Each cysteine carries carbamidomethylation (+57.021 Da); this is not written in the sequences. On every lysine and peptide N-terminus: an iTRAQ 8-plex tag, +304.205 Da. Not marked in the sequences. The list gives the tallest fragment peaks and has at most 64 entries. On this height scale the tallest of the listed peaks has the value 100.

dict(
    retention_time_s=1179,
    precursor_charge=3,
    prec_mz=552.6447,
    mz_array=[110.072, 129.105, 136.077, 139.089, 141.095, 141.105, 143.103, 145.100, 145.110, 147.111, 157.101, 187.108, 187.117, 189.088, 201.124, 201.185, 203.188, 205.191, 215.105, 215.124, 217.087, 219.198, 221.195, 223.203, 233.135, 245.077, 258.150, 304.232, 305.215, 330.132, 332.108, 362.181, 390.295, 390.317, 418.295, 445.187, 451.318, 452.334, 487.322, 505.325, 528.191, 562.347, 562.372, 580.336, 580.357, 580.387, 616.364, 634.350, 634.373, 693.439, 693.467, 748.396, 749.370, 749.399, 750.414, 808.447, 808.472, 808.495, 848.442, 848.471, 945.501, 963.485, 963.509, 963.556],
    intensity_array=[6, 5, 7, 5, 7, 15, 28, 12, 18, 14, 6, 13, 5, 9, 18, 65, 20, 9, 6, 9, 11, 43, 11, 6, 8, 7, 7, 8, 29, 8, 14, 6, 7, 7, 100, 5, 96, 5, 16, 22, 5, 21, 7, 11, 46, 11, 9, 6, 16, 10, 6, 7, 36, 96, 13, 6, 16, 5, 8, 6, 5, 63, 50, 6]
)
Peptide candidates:
* LSEDVDLEK [secure, 99%]
PTMs: only the fixed ones
Mass error: -7.0 ppm
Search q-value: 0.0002
Observed mass: 1654.912 Da
Residues the ladder does not order: none
Fragment assignments:
int ED	245.077
tag ion	305.215
int SED	332.108
a1	390.295
b1	418.295
y1	451.318
b2-18	487.322
b2	505.325
y2-18	562.347
y2	580.357
b3-18	616.364
b3	634.373
y3	693.439
b4	749.399
y4	808.472
b5	848.471
b6-18	945.501
b6	963.485

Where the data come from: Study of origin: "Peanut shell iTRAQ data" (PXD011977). Sample source (organism): Arachis hypogaea. Sample conditions: run type: fraction series; material: shell; extract: high-pH reversed-phase peptide fraction; itraq channels: mixed treatment conditions. Proteins were cut into peptides with trypsin. Spectra were acquired on TripleTOF 5600.